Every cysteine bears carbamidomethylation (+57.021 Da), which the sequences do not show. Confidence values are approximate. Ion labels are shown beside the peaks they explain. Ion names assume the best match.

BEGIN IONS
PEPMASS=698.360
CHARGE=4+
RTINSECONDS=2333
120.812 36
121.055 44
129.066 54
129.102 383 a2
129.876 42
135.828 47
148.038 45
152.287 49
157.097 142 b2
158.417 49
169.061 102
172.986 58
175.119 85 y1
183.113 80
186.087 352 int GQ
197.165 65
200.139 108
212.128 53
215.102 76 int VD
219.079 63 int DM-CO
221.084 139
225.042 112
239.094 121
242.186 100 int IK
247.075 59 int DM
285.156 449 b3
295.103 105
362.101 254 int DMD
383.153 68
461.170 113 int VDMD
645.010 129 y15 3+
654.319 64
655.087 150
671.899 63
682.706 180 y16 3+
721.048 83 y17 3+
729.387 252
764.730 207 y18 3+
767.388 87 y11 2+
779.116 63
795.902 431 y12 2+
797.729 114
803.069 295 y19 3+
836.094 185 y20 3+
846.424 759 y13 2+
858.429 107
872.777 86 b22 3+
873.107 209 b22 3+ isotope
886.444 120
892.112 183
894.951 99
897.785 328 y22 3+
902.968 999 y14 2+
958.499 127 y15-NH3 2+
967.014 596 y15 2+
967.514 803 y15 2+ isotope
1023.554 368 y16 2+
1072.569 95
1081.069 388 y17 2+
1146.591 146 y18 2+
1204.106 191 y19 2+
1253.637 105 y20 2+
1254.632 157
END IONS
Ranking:
- VGQVDMDIKLTGQFIREQHCLFR | 99%
PTMs: only the fixed ones
Intensity explained: 76%
Bond coverage: 13 of 22
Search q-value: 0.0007
Protein: Kinesin-like protein KIF1C (KIF1C, O43896)
Protein's organism: Homo sapiens

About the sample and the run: Proteolysis was carried out with trypsin. The instrument was Orbitrap Fusion.